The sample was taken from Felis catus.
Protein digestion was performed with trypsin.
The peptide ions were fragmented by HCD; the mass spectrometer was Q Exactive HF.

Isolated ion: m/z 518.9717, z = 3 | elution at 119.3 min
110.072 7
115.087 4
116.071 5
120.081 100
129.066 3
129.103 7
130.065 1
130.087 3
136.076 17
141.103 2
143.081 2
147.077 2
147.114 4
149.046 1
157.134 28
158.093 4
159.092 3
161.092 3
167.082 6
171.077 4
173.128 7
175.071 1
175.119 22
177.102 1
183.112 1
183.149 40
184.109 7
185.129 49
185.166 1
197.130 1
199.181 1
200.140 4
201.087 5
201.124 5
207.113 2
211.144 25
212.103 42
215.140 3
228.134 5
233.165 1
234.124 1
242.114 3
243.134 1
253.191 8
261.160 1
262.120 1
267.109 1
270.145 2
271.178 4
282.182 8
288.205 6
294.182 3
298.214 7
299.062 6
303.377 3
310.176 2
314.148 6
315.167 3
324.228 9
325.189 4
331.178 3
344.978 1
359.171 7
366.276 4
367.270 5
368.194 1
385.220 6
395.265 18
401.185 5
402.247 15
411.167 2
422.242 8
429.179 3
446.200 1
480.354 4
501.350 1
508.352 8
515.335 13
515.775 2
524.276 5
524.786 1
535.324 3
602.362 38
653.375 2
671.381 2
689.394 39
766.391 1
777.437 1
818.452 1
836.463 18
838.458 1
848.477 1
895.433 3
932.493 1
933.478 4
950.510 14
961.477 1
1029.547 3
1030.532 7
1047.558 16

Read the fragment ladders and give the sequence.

At charge 3+, a precursor m/z of 518.9717 gives a neutral mass of 1553.893 Da.

y ions in order from the C-terminus, measured from water plus a proton (19.018):
y1 175.119: +156.101 = R
y2 288.205: +113.086 = L/I
y3 402.247: +114.042 = N
y4 515.335: +113.088 = L/I
y5 602.362: +87.027 = S
y6 689.394: +87.032 = S
y7 836.463: +147.069 = F
y8 950.510: +114.047 = N
y9 1047.558: +97.048 = P
How far from the last y ion to MH+? 507.34 = residues not identified by this step

b ladder, starting at 1.007 for a proton, read from the N-terminus:
b2 185.129: +184.122 = perhaps A + L/I (order unknown)
b3 298.214: +113.085 = L/I
b4 395.265: +97.051 = P
b5 508.352: +113.087 = L/I

Partial sequence: <gap 184.122>LPLPNFSSLNLR. Read L as L or I.

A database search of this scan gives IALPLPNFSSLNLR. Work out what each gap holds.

184.122: IA, 184.121 by calculation
The whole peptide comes to 1553.893 Da, against 1553.893 measured.

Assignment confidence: secure, 99%
Assigned peaks: 120.081 = Imm-F | 147.077 = internal-SS-CO | 157.134 = a2 | 158.093 = y1-NH3 | 173.128 = internal-SL-CO | 175.071 = internal-SS | 175.119 = y1 | 183.112 = internal-SL-H2O | 183.149 = internal-LP-CO | 184.109 = internal-PN-CO | 185.129 = b2 | 200.140 = internal-LN-CO | 201.124 = internal-SL | 211.144 = internal-LP | 212.103 = internal-PN | 228.134 = internal-LN | 234.124 = internal-NF-CO | 262.120 = internal-NF | 271.178 = y2-NH3 | 282.182 = internal-ALP | 288.205 = y2 | 298.214 = b3 | 315.167 = internal-SLN | 324.228 = internal-LPL | 325.189 = internal-LPN | 359.171 = internal-PNF | 367.270 = a4 | 385.220 = y3-NH3 | 395.265 = b4 | 402.247 = y3 | 422.242 = internal-PLPN | 446.200 = internal-PNFS | 480.354 = a5 | 508.352 = b5 | 515.335 = y4 | 515.775 = y9-NH3++ | 602.362 = y5 | 671.381 = y6-H2O | 689.394 = y6 | 818.452 = y7-H2O | 836.463 = y7 | 932.493 = y8-H2O | 933.478 = y8-NH3 | 950.510 = y8 | 1029.547 = y9-H2O | 1030.532 = y9-NH3 | 1047.558 = y9